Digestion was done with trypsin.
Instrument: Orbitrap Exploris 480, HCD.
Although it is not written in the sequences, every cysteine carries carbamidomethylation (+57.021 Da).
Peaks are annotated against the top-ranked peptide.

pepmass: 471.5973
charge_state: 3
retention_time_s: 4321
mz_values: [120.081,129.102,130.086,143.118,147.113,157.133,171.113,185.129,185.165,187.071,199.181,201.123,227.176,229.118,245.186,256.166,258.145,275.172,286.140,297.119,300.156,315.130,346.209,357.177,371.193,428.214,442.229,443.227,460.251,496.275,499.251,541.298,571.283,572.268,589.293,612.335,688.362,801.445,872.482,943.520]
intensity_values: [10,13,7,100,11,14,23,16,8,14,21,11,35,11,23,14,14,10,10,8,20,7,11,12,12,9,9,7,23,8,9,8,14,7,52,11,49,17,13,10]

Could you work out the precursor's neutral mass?
Neutral mass: 1411.770 Da; formula: (m/z − 1.00728) × 3.

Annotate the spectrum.
147.11 y1 | 275.17 y2 | 346.21 y3 | 460.25 y4 | 589.29 y5 | 688.36 y6 | 801.45 y7 | 872.48 y8 | 943.52 y9 | 171.11 b2 | 286.14 b3 | 357.18 b4 | 541.30 b6 | 612.34 b7 | 129.10 y1-H2O | 130.09 y1-NH3 | 443.23 y4-NH3 | 571.28 y5-H2O | 572.27 y5-NH3 | 143.12 a2 | 258.15 a3 | 157.13 internal AL-CO | 185.13 internal AL | 187.07 internal DA | 201.12 internal LD-CO | 229.12 internal LD | 256.17 internal ALA | 297.12 internal ENA-H2O | 300.16 internal LDA | 315.13 internal ENA | 371.19 internal DALA

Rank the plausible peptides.
GLDALAALVENAQK
Chance of being right: 0.99

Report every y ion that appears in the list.
y1, y2, y3, y4, y5, y6, y7, y8 and y9.